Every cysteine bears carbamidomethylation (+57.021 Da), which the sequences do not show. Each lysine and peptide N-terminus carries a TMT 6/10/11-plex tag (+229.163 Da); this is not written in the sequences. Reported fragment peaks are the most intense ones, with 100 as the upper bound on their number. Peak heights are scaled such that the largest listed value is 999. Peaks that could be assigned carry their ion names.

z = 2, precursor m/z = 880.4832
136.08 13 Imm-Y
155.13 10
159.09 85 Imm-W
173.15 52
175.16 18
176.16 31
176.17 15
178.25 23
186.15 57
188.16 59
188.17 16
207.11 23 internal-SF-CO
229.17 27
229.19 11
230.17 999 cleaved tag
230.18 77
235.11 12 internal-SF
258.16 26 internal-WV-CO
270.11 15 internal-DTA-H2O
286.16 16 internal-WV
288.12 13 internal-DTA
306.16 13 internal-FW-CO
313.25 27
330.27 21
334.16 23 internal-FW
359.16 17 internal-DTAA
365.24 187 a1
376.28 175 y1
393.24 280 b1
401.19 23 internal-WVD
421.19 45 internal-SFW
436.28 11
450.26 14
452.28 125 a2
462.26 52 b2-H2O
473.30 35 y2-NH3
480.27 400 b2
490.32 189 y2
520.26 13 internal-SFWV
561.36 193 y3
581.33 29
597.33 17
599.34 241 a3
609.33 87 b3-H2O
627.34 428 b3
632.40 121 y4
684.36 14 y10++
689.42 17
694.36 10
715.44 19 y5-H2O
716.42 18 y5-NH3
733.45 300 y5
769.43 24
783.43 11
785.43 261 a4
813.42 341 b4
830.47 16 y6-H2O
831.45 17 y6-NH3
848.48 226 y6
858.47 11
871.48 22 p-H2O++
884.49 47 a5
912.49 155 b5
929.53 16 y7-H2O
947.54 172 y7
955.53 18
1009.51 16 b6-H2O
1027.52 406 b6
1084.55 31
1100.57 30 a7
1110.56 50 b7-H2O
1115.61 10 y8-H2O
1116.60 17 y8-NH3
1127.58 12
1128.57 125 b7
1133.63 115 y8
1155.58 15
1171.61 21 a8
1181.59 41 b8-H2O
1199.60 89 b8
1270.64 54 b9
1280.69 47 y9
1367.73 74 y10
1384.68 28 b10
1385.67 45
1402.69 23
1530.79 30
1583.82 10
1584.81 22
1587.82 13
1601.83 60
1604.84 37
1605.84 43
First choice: YSFWVDTAANK [99%]
Modifications: only the fixed ones
Formula: C77[13C]8H124N16[15N]2O22
Intensity explained: 87%
Bonds covered: 10 of 10
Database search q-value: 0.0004
Source protein: Large ribosomal subunit protein uL23 (rplW, B8G1W8)
Protein positions: 26-36
Order not shown by the fragments: none

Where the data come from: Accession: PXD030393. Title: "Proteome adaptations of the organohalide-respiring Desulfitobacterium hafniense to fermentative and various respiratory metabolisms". Species: Desulfitobacterium hafniense DCB-2. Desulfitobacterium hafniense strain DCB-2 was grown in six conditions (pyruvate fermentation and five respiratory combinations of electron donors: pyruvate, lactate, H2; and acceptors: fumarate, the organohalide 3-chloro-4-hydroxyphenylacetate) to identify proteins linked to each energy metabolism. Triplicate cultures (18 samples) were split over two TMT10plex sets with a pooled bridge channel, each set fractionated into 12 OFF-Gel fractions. Conditions of this sample: strain: DCB-2; material: cells; extract: OFF-Gel peptide fraction; fraction: 06. Digestion of the proteins employed trypsin. The mass spectrometer used was Orbitrap Fusion Lumos, with HCD as the fragmentation method.